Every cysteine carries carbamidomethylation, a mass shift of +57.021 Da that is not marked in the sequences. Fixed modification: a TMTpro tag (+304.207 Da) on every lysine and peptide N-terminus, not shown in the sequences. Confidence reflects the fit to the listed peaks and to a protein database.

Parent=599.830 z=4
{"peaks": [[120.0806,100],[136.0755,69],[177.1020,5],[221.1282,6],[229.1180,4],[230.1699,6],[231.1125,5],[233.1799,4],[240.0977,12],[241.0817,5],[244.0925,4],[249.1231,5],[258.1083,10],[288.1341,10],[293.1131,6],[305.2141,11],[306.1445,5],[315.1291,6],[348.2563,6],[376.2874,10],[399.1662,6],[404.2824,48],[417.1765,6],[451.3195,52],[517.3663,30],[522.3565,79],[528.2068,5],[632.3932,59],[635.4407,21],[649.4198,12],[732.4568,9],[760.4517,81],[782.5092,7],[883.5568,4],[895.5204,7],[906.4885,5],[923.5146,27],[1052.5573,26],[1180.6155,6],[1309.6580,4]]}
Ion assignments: 451.3195 (y1) | 522.3565 (y2) | 635.4407 (y3) | 782.5092 (y4) | 883.5568 (y5) | 404.2824 (b1) | 517.3663 (b2) | 632.3932 (b3) | 760.4517 (b4) | 923.5146 (b5) | 1052.5573 (b6) | 1180.6155 (b7) | 1309.6580 (b8) | 906.4885 (b5-NH3) | 376.2874 (a1) | 732.4568 (a4) | 895.5204 (a5) | 221.1282 (int. FT-CO) | 229.1180 (int. LD) | 231.1125 (int. FT-H2O) | 240.0977 (int. EQ-H2O) | 244.0925 (int. DQ) | 249.1231 (int. FT) | 258.1083 (int. EQ) | 288.1341 (int. GFT-H2O) | 293.1131 (int. YE) | 306.1445 (int. GFT) | 315.1291 (int. QEG) | 120.0806 (imm(F)) | 136.0755 (imm(Y)) | 305.2141 (whole tag)
Best hit: VLDQYEQEGFTFLAK
P(correct): 99%
PTMs: only the fixed ones
Elemental formula: C99[13C]14H172N20[15N]4O32
Calculated mass: 2395.2921 Da
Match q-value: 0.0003
Observed mass: 2395.291 Da
Residues whose order the peaks leave open: G9-F10

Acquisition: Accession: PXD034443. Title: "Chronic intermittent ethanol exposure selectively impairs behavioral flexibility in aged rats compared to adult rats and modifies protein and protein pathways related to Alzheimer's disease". This one is from Rattus norvegicus. Sample details: material: hippocampus; time: aged (70 weeks old at start); tmt mix: ethanol gavage and water gavage rats; fraction: 17. Proteins were proteolysed with trypsin. Data acquired on Q Exactive HF.